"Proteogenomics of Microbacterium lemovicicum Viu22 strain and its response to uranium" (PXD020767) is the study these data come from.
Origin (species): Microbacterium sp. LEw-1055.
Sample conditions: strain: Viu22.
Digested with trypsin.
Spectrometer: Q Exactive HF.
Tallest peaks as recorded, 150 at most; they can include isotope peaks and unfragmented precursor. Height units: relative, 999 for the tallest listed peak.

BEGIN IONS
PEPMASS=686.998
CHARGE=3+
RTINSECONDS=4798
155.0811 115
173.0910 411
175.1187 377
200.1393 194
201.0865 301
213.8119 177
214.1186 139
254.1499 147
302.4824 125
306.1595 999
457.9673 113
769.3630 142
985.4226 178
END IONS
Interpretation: EAVNLLGDYVTDKGYDMR (0.90)
Modifications: none | Formula: C89H139N23O31S | Monoisotopic mass: 2057.9728 Da | Matched intensity: 69% | Bonds covered: 4 of 17 | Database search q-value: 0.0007 | Neutral mass: 2057.972 Da
Peak identities: 175.1187 [y1], 306.1595 [y2], 769.3630 [y6], 201.0865 [b2], 173.0910 [a2], 214.1186 [int(VN)]